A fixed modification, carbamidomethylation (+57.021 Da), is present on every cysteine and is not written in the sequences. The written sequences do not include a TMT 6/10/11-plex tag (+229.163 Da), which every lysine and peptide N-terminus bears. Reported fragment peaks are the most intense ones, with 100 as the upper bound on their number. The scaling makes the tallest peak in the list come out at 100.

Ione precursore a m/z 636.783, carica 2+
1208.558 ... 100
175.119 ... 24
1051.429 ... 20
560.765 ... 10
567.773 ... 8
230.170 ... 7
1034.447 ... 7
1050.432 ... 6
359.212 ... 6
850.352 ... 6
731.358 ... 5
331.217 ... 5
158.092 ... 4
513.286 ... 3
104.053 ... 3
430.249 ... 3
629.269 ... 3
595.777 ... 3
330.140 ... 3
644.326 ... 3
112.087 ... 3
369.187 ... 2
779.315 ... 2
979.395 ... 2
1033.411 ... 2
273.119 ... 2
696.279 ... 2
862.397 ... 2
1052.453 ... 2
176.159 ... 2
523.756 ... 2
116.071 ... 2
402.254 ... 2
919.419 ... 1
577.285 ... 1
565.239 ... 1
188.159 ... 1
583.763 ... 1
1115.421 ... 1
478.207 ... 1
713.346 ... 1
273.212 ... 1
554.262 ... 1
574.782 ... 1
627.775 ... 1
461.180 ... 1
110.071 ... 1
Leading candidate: EAM[+15.9949]MSMGDR
Probability correct: 0.99
PTMs: oxidation on M3
Elemental formula: C46[13C]4H86N13[15N]O18S3
Monoisotopic mass: 1271.5511 Da
Matched intensity: 36%
Cleavages seen: 6 of 8
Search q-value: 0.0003
Species: Nematostella vectensis
Order taken from the database: M6-D8
Fragment ions: 175.119: y1 | 478.207: y4 | 565.239: y5 | 696.279: y6 | 359.212: b1 | 430.249: b2 | 577.285: b3 | 158.092: y1-NH3 | 273.119: y2-NH3 | 330.140: y3-NH3 | 461.180: y4-NH3 | 779.315: y7-CH4SO | 850.352: y8-CH4SO | 513.286: b3-CH4SO | 644.326: b4-CH4SO | 731.358: b5-CH4SO | 862.397: b6-CH4SO | 919.419: b7-CH4SO | 1034.447: b8-CH4SO | 331.217: a1 | 402.254: a2 | 627.775: parent-H2O++ | 104.053: imm M | 112.087: imm R-NH3 | 230.170: cleaved tag

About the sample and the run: Sampled organism(s): Nematostella vectensis. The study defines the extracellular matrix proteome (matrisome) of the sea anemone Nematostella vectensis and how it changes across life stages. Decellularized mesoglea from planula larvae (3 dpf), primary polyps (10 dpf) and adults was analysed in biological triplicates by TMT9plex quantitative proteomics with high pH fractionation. Recorded for this sample: material: decellularized mesoglea (extracellular matrix). The proteins were cleaved with trypsin. Tandem mass spectra were obtained on Q Exactive.